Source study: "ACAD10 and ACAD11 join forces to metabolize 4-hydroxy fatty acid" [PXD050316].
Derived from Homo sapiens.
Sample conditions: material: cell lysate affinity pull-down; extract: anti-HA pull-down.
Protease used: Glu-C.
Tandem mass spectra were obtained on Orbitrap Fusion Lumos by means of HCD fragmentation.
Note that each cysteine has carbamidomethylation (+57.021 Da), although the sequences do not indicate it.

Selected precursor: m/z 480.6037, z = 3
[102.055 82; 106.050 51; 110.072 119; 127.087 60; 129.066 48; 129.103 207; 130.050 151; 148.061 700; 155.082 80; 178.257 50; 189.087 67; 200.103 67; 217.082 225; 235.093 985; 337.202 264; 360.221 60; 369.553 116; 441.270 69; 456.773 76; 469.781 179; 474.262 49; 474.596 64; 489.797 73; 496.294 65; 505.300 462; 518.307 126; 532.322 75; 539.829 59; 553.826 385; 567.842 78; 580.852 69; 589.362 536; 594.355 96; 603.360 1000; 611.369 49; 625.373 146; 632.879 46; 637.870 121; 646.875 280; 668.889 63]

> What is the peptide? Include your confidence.
- AGAAKRKATGPPVSE 99%

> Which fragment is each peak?
148.06 y1; 235.09 y2; 129.07 b2; 200.10 b3; 456.77 b10^2; 505.30 b11^2; 553.83 b12^2; 603.36 b13^2; 646.88 b14^2; 130.05 y1-18; 217.08 y2-18; 496.29 b11-18^2; 594.36 b13-18^2; 637.87 b14-18^2; 474.60 precursor-18^3; 127.09 int GP-28; 155.08 int GP; 102.06 immonium E